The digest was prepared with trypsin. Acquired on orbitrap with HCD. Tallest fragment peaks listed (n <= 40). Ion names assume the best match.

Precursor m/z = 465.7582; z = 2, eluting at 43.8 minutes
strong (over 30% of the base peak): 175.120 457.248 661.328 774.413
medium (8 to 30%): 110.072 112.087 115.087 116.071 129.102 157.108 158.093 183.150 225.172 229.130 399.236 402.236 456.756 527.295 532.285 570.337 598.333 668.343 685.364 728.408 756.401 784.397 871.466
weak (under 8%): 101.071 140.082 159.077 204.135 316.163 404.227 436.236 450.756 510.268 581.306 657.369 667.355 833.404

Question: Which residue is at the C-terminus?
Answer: Arginine (R).

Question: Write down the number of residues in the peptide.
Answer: 8 residues.

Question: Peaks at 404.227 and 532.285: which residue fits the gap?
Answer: Observed 128.058, residue mass 128.059, matched to glutamine (Q).

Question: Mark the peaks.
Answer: 175.120 -> y1 +R; 404.227 -> y4 +ASA; 532.285 -> y5 +Q; 661.328 -> y6 +E; 774.413 -> y7 +I; 399.236 -> b3 +RIE; 527.295 -> b4 +Q; 598.333 -> b5 +A; 685.364 -> b6 +S; 756.401 -> b7 +A; 157.108 -> y1-H2O; 158.093 -> y1-NH3; 229.130 -> y2-NH3; 316.163 -> y3-NH3; 510.268 -> b4-NH3; 581.306 -> b5-NH3; 667.355 -> b6-H2O; 668.343 -> b6-NH3; 570.337 -> a5; 657.369 -> a6; 728.408 -> a7; 456.756 -> precursor-H2O 2+; 457.248 -> precursor-NH3 2+; 159.077 -> internal-AS; 101.071 -> imm(Q); 112.087 -> imm(R-NH3)

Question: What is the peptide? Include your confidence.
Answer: RIEQASAR
Match confidence: almost certain, 99%

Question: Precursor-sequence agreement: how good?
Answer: m/z calculated: 465.7594. Resulting error: -2.6 ppm.

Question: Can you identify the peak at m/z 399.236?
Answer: It is b3 at m/z 399.236: the first 3 residues (RIE), charge 1+.